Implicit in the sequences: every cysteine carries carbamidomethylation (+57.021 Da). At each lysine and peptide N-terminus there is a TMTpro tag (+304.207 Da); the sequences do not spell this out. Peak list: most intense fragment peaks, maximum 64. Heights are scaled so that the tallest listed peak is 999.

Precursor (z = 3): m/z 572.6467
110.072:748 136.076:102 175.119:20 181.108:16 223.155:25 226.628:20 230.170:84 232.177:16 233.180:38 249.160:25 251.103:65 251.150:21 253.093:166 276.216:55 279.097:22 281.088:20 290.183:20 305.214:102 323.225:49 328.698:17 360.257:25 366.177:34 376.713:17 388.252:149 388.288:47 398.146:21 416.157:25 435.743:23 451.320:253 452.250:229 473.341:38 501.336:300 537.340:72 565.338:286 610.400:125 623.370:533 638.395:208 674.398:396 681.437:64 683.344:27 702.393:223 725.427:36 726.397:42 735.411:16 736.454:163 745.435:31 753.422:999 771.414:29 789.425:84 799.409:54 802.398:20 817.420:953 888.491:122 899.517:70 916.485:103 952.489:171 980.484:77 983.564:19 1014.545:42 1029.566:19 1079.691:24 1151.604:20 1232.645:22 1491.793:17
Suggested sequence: M(+15.99)LHDYIGDK - very high
PTMs: oxidation on M1
Theoretical neutral mass: 1714.9209 Da
Bonds covered: 7 of 8
Fragment annotation:
  110.072 immonium H
  136.076 immonium Y
  223.155 int LH-28
  251.103 int DY-28
  251.150 int LH
  253.093 int HD
  279.097 int DY
  305.214 intact tag
  366.177 int LHD
  416.157 int HDY
  451.320 y1
  452.250 b1
  501.336 b2-64
  537.340 a2
  565.338 b2
  623.370 y3
  638.395 b3-64
  674.398 a3
  702.393 b3
  736.454 y4
  753.422 b4-64
  789.425 a4
  799.409 b4-18
  817.420 b4
  899.517 y5
  916.485 b5-64
  952.489 a5
  980.484 b5
  1014.545 y6
  1029.566 b6-64
  1151.604 y7

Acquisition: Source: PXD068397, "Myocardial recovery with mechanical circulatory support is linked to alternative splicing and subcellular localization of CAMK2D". The biological source of the sample is Homo sapiens. Digestion: trypsin. Instrument = Q Exactive HF-X. The software merged each recognised isotope cluster into one peak at charge 1.